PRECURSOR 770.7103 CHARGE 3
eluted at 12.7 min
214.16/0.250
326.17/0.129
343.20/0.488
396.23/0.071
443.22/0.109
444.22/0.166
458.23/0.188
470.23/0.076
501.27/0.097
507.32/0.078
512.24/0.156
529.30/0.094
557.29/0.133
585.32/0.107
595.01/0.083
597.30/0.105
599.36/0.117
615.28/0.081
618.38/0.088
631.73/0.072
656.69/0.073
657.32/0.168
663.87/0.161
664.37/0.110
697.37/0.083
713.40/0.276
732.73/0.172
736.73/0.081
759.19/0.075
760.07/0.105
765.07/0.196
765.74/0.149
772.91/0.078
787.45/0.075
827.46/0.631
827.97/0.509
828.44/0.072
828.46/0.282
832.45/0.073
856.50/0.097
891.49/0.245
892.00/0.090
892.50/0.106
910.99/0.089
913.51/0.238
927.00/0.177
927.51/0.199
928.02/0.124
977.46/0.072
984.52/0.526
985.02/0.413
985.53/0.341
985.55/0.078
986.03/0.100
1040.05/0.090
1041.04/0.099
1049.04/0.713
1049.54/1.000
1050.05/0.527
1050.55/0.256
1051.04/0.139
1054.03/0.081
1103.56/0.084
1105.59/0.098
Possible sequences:
* NVEDAQLDVEQGVGHTDK[+58.0055]AVK (0.65)
* NVEDAQLDVEQGVGHTDKAVK[+58.0055] (0.05)
These differ only in where the modification sits.
Neutral mass: 2309.109 Da
Fragment ions (best match): 1049.04 -> y19++; 827.46 -> y15++; 984.52 -> b9 or y18++; 343.20 -> b3; 713.40 -> y13++; 214.16 -> b2; 891.49 -> y16++; 913.51 -> y8; 765.07 -> prec-H2O+++; 458.23 -> b4; 927.00 -> y17++; 657.32 -> b6; 663.87 -> y12++; 512.24 -> b5-NH3; 557.29 -> b10++; 326.17 -> b3-NH3; 599.36 -> y11++; 443.22 -> y12+++ or b8++; 501.27 -> a5; 856.50 -> y7; 529.30 -> b5; 1040.05 -> y19-H2O++; 618.38 -> y5; 595.01 -> y16+++; 787.45 -> b15-H2O++; 656.69 -> y18+++

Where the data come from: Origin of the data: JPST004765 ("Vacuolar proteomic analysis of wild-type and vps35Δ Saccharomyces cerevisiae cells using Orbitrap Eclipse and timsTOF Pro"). Sample origin: Saccharomyces cerevisiae. Experimental condition: strain: BY4741; material: isolated vacuoles; genotype: vps35 deletion; time: stationary phase. Protein digestion was performed with trypsin. Low-resolution MS/MS; allow 0.5 m/z on fragment masses.